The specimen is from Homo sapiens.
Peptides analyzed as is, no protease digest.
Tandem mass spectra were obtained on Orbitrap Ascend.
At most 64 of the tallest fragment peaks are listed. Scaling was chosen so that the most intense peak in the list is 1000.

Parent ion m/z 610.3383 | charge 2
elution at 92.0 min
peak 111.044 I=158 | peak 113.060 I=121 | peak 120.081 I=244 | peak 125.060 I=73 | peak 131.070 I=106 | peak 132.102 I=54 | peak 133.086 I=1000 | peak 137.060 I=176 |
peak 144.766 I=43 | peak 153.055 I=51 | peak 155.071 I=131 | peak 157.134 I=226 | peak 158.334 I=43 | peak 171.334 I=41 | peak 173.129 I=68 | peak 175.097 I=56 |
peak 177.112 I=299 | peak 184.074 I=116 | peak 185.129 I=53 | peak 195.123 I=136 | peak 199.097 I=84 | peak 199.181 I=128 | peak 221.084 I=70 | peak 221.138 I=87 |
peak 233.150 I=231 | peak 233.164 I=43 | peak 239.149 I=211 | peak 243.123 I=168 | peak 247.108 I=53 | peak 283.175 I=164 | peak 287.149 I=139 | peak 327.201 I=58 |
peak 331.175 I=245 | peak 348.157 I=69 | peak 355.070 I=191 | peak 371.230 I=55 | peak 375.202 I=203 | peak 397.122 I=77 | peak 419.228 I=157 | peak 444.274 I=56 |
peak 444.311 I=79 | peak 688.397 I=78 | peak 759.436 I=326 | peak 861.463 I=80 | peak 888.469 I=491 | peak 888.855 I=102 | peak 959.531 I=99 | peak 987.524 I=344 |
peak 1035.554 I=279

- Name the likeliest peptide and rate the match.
  ALFEAAREVTL [very high]

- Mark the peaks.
  120.081 is F immonium, 132.102 is y1, 157.134 is a2, 185.129 is b2, 233.150 is y2, 348.157 is int(FEA), 688.397 is y6, 759.436 is y7, 888.469 is b8, 959.531 is a9, 987.524 is b9, 1035.554 is y9

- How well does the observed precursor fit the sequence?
  The m/z calculates to 610.3377, so the error is +1.0 ppm.